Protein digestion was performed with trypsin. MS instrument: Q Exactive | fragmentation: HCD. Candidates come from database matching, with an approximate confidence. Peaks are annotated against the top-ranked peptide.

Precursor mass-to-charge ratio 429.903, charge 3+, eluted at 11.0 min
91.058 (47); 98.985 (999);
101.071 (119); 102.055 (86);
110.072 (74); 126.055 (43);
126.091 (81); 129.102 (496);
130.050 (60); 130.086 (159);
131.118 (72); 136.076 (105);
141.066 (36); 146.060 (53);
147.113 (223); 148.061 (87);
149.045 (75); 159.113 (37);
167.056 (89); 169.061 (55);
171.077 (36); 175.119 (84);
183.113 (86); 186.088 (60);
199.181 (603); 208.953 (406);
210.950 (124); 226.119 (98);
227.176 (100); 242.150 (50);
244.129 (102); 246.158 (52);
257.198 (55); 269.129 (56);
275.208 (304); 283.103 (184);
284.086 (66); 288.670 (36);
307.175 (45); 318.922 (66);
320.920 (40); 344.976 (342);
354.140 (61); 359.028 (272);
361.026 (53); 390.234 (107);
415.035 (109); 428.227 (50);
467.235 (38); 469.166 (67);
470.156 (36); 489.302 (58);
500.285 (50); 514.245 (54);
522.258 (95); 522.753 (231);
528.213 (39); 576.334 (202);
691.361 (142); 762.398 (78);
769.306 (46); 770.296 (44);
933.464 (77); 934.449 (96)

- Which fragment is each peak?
  - 147.113: y1 +K
- 275.208: y2 +K
- 390.234: y3 +D
- 489.302: y4 +V
- 576.334: y5 +S
- 288.670: y5^2
- 691.361: y6 +D
- 762.398: y7 +A
- 933.464: y9 +GN
- 467.235: y9^2
- 227.176: b2 +II
- 129.102: y1-H2O
- 130.086: y1-NH3
- 257.198: y2-H2O
- 522.258: y10-H2O^2
- 522.753: y10-NH3^2
- 199.181: a2
- 101.071: immonium Q

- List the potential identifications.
    IIQGNADSVDKK (prob. 0.99)

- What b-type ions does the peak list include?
  b2.

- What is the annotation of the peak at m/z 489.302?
  mz=489.302; ion=y4; description=the last 4 residues (VDKK), charge 1+

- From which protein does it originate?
  Larval serum protein 2 (Lsp2, Q24388), residues 356 to 367.

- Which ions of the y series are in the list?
  y1, y2, y3, y4, y5, y6, y7 and y9.